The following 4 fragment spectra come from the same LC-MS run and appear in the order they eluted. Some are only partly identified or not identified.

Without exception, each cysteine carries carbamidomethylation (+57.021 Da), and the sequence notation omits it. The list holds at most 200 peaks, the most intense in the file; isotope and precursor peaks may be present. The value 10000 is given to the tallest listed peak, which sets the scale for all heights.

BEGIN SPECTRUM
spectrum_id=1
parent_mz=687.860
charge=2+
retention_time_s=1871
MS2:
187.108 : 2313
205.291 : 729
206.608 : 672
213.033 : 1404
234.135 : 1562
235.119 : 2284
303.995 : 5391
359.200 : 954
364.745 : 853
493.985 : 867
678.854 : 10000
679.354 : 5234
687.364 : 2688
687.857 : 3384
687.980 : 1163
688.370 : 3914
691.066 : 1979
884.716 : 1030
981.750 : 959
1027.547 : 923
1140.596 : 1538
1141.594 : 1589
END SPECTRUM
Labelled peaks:
m/z 359.200: y(3)
m/z 1140.596: y(11)
m/z 235.119: b(2)
m/z 678.854: precursor-18^2+
m/z 687.857: precursor^2+
m/z 679.354: precursor-18^2+ isotope
m/z 1141.594: y(11) isotope
Peptide candidates:
  HPNVEASAPISPR: toss-up

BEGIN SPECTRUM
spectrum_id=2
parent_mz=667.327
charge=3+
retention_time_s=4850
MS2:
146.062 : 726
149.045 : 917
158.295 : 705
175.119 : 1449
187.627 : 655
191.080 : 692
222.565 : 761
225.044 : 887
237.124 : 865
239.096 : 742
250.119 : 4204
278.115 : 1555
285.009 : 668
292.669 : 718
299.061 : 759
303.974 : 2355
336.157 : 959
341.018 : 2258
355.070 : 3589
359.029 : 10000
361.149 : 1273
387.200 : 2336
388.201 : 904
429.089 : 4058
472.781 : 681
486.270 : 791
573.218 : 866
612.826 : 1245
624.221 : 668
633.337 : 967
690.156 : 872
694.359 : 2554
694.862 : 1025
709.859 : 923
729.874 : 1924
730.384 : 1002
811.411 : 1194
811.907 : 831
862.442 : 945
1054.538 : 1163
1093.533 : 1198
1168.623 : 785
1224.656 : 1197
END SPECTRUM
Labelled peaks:
m/z 175.119: y(1)
m/z 387.200: y(3)
m/z 486.270: y(4)
m/z 633.337: y(5)
m/z 1054.538: y(9)
m/z 1224.656: y(11)
m/z 612.826: y(11)^2+
m/z 694.359: y(12)^2+
m/z 729.874: y(13)^2+
m/z 811.411: y(14)^2+
m/z 278.115: b(2)
m/z 361.149: b(3)-18
m/z 250.119: a(2)
m/z 336.157: internal-TYA
m/z 388.201: y(3) isotope
m/z 694.862: y(12)^2+ isotope
m/z 811.907: y(14)^2+ isotope
Peptide candidates:
  NYTYAYGLGLNHFVPDR: near certain

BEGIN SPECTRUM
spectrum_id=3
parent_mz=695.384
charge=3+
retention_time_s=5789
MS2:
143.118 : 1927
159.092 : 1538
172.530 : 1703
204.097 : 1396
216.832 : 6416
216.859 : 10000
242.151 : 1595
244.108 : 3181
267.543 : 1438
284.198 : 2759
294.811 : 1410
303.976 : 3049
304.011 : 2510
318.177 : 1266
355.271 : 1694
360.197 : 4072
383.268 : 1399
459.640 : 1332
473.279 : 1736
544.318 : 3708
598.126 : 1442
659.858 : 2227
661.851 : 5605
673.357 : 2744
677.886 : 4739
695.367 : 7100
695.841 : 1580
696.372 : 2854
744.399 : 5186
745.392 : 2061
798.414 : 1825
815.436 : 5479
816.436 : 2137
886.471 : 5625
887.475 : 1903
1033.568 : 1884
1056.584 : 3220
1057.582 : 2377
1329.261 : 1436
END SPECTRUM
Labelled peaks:
m/z 360.197: y(3)
m/z 473.279: y(4)
m/z 544.318: y(5)
m/z 673.357: y(6)
m/z 744.399: y(7)
m/z 815.436: y(8)
m/z 886.471: y(9)
m/z 1056.584: y(11)
m/z 284.198: b(3)
m/z 383.268: b(4)
m/z 798.414: y(8)-17
m/z 143.118: a(2)
m/z 355.271: a(4)
m/z 242.151: internal-GLA
m/z 816.436: y(8) isotope
m/z 887.475: y(9) isotope
m/z 1057.582: y(11) isotope
Peptide candidates:
  VAIVTASTDGIGLAAAEALGQR: very likely

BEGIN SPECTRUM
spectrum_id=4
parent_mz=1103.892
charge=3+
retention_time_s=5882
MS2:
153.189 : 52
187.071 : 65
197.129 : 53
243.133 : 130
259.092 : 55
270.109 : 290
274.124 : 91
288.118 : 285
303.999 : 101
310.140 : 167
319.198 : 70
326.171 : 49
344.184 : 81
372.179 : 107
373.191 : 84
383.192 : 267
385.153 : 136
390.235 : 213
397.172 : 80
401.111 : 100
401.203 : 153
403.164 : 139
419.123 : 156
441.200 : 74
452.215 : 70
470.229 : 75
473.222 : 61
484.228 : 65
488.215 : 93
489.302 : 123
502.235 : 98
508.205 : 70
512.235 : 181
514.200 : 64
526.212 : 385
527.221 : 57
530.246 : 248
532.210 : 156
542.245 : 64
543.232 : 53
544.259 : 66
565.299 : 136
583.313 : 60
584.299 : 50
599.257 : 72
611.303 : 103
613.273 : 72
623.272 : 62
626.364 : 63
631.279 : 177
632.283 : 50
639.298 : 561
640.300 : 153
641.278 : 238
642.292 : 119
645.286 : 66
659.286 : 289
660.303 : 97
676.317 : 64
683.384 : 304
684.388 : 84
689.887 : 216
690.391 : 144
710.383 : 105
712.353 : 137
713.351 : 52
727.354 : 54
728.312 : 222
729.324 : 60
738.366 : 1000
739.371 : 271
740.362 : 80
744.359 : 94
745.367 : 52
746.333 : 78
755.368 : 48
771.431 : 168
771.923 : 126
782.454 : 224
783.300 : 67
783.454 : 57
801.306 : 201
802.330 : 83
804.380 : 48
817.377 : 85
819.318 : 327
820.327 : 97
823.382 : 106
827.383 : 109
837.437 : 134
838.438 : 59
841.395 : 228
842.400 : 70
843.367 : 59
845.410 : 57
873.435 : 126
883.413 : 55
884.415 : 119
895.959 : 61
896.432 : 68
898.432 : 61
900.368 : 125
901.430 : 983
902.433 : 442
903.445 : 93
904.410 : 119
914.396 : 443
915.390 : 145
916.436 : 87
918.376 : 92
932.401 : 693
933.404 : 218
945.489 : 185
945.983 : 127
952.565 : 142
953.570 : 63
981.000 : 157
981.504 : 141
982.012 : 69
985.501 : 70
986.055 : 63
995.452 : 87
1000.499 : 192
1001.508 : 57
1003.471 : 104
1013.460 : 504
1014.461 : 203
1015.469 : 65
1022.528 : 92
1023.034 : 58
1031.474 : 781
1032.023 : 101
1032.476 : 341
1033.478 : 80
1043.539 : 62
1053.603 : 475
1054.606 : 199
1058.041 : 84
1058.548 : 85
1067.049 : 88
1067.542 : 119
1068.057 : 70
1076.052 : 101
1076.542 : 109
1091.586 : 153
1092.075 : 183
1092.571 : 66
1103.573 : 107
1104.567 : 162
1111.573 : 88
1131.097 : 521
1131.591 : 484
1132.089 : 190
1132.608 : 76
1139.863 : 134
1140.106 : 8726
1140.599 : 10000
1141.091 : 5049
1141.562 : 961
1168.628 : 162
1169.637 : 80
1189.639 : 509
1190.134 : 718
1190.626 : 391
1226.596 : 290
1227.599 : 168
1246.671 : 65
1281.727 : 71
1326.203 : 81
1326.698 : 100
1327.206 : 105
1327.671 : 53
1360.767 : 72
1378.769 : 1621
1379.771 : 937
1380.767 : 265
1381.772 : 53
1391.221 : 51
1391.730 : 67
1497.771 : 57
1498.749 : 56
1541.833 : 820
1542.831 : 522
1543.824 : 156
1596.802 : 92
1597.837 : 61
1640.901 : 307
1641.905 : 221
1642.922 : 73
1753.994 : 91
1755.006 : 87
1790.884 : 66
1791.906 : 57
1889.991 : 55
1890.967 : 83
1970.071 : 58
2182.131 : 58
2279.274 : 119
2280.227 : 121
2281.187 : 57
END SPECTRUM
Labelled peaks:
m/z 319.198: y(3)
m/z 390.235: y(4)
m/z 489.302: y(5)
m/z 626.364: y(6)
m/z 683.384: y(7)
m/z 782.454: y(8)
m/z 952.565: y(10)
m/z 1053.603: y(11)
m/z 1168.628: y(12)
m/z 1281.727: y(13)
m/z 1378.769: y(14)
m/z 689.887: y(14)^2+
m/z 1541.833: y(15)
m/z 771.431: y(15)^2+
m/z 1640.901: y(16)
m/z 1753.994: y(17)
m/z 1970.071: y(19)
m/z 2182.131: y(21)
m/z 1091.586: y(21)^2+
m/z 1140.106: y(22)^2+
m/z 1189.639: y(23)^2+
m/z 1326.203: y(25)^2+
m/z 1597.837: y(30)^2+
m/z 187.071: b(2)
m/z 288.118: b(3)
m/z 401.203: b(4)
m/z 530.246: b(5)
m/z 659.286: b(6)
m/z 819.318: b(7)
m/z 932.401: b(8)
m/z 1031.474: b(9)
m/z 1360.767: y(14)-18
m/z 1131.097: y(22)-18^2+
m/z 270.109: b(3)-18
m/z 383.192: b(4)-18
m/z 512.235: b(5)-18
m/z 641.278: b(6)-18
m/z 801.306: b(7)-18
m/z 914.396: b(8)-18
m/z 1013.460: b(9)-18
m/z 904.410: a(8)
m/z 1003.471: a(9)
m/z 197.129: internal-VP
m/z 243.133: internal-LE
m/z 259.092: internal-EE
m/z 274.124: internal-CL
m/z 310.140: internal-PPD
m/z 326.171: internal-PLD
m/z 344.184: internal-TLE
m/z 372.179: internal-LEE
m/z 373.191: internal-CLV
m/z 385.153: internal-ECL-18
m/z 397.172: internal-PPDS
m/z 401.111: internal-EEC-18
m/z 403.164: internal-ECL
m/z 419.123: internal-EEC
m/z 473.222: internal-TLEE
m/z 502.235: internal-ECLV
m/z 526.212: internal-PPDSE
m/z 532.210: internal-LEEC
m/z 542.245: internal-PDSEI
m/z 639.298: internal-PPDSEI
m/z 640.300: internal-PPDSEI isotope
m/z 684.388: y(7) isotope
m/z 690.391: y(14)^2+ isotope
m/z 783.454: y(8) isotope
m/z 820.327: b(7) isotope
m/z 933.404: b(8) isotope
m/z 953.570: y(10) isotope
m/z 1014.461: b(9)-18 isotope
m/z 1015.469: b(9)-18 2nd isotope
m/z 1032.476: b(9) isotope
m/z 1033.478: b(9) 2nd isotope
m/z 1054.606: y(11) isotope
m/z 1131.591: y(22)-18^2+ isotope
m/z 1132.089: y(22)-18^2+ 2nd isotope
m/z 1140.599: y(22)^2+ isotope
m/z 1141.091: y(22)^2+ 2nd isotope
m/z 1169.637: y(12) isotope
m/z 1190.134: y(23)^2+ isotope
m/z 1190.626: y(23)^2+ 2nd isotope
m/z 1326.698: y(25)^2+ isotope
m/z 1327.206: y(25)^2+ 2nd isotope
m/z 1379.771: y(14) isotope
m/z 1380.767: y(14) 2nd isotope
m/z 1381.772: y(14) 3rd isotope
m/z 1542.831: y(15) isotope
m/z 1543.824: y(15) 2nd isotope
m/z 1641.905: y(16) isotope
m/z 1642.922: y(16) 2nd isotope
m/z 1755.006: y(17) isotope
Peptide candidates:
  DATLEECLVPPDSEIVYPLDTGIVGHVATAK: near certain

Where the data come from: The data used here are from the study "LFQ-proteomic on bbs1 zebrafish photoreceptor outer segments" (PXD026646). The sample was prepared from Danio rerio. Digestion was done with trypsin. Mass spectrometer Q Exactive HF, fragmentation HCD.